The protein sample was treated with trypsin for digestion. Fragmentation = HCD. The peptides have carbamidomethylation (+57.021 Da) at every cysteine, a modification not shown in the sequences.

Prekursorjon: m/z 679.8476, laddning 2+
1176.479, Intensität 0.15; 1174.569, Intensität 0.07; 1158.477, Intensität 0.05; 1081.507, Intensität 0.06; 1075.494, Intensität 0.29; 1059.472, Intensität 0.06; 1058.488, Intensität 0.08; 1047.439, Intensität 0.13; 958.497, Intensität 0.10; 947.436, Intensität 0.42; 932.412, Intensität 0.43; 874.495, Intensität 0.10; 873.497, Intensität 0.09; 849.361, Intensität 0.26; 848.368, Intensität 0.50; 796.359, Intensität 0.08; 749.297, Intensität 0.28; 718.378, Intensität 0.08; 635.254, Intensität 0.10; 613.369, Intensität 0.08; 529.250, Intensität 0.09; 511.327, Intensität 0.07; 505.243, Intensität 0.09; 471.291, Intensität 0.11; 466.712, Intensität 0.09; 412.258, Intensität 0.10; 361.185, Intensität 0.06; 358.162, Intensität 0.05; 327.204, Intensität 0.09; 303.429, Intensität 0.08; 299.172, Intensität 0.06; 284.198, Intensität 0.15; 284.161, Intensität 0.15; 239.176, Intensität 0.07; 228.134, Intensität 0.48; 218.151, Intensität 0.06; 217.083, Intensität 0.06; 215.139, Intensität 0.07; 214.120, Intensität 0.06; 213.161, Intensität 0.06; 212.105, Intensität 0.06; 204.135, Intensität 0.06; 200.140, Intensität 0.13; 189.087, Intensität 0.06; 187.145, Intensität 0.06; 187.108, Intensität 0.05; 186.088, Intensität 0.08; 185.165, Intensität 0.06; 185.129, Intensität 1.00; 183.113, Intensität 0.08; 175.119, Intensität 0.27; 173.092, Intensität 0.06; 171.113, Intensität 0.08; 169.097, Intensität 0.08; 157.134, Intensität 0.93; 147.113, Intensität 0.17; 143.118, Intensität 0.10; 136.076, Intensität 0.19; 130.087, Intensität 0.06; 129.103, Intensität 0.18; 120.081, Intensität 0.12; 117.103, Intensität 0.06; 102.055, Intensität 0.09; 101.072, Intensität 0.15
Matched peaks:
175.12	y1+
361.19	y3+
635.25	y5+
749.30	y6+
848.37	y7+
947.44	y8+
1075.49	y9+
1174.57	y10+
185.13	b2+
284.20	b3+
412.26	b4+
511.33	b5+
1058.49	y9-NH3+
529.25	y9-H2O++
157.13	a2+
185.17	internal LV-CO
200.14	internal VQ-CO
213.16	internal LV
214.12	internal VN
228.13	internal VQ
327.20	internal VQV
101.07	Imm-Q
102.06	Imm-E
Ranking: {"ALVQVVNCNGER": "99%"}
Modifications: only the fixed ones; Formula: C55H95N19O19S; Mass error: +2.5 ppm; Intensity explained: 57%; Bond coverage: 8 of 11; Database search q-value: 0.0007